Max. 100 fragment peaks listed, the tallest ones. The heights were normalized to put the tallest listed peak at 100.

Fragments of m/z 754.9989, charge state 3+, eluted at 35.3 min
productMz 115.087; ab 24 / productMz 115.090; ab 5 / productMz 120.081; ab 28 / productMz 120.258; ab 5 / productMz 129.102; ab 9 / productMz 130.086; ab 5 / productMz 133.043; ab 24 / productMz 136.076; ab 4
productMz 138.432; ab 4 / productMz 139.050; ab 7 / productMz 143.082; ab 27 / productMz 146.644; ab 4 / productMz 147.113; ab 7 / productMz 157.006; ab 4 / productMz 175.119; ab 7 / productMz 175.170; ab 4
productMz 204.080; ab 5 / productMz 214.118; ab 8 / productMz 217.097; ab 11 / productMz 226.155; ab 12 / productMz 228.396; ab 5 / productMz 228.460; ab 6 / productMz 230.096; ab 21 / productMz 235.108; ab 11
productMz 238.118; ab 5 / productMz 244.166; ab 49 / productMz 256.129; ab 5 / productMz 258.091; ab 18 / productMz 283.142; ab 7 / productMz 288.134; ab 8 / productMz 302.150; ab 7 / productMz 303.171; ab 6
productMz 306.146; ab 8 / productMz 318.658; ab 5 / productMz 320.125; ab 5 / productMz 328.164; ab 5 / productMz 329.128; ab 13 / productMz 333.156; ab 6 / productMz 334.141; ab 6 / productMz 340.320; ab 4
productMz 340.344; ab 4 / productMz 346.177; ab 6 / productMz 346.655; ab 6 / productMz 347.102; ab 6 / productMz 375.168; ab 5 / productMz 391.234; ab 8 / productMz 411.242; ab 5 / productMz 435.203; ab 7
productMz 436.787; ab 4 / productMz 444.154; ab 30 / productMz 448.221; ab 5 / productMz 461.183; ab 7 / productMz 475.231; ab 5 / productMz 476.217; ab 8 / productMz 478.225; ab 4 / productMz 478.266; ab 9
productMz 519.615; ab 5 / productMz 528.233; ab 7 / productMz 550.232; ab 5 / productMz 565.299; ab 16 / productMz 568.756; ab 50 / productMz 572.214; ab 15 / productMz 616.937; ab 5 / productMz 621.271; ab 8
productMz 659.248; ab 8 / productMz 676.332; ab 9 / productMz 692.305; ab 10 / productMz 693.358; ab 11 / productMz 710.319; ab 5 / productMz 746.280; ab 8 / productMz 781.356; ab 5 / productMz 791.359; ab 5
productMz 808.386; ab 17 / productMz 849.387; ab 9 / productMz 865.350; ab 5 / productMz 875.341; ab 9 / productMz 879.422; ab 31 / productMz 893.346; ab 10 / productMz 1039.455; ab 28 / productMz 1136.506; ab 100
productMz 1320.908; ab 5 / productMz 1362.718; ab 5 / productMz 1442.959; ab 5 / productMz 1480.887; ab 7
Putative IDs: {"AAAN[Deamidated]FFSASC[Carbamidomethyl]VPC[Carbamidomethyl]ADQSSFPK": "leaning, 65%"}
Precursor neutral mass: 2261.975 Da
Peaks accounted for: 115.087 -> a2, 120.081 -> imm F, 129.102 -> y1-18, 130.086 -> y1-17, 133.043 -> imm C(cam), 143.082 -> b2, 147.113 -> y1, 214.118 -> b3, 217.097 -> int. FS-18, 226.155 -> y2-18, 230.096 -> int. PC[Carbamidomethyl]-28, 235.108 -> int. FS, 244.166 -> y2, 258.091 -> int. PC[Carbamidomethyl], 288.134 -> int. FSA-18, 306.146 -> int. FSA, 329.128 -> int. PC[Carbamidomethyl]A, 334.141 -> int. AN[Deamidated]F, 347.102 -> int. C[Carbamidomethyl]AD, 391.234 -> y3, 444.154 -> int. PC[Carbamidomethyl]AD, 448.221 -> a5, 476.217 -> b5, 478.266 -> y4, 565.299 -> y5, 568.756 -> y10^2, 572.214 -> int. PC[Carbamidomethyl]ADQ, 659.248 -> int. PC[Carbamidomethyl]ADQS, 676.332 -> y6-17, 692.305 -> b7-18, 693.358 -> y6, 710.319 -> b7, 781.356 -> b8, 791.359 -> y7-17, 808.386 -> y7, 879.422 -> y8, 1039.455 -> y9, 1136.506 -> y10

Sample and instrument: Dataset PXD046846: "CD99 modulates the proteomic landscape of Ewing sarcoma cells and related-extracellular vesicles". organism=Homo sapiens. Sample conditions: strain: TC-71; material: extracellular vesicles from cell culture medium; health: Ewing sarcoma; medium: IMDM with 10% vesicle-depleted fetal bovine serum; time: 24 h conditioning; extract: RIPA lysate, tryptic digest. Cleavage enzyme: trypsin. Spectrometer: Q Exactive.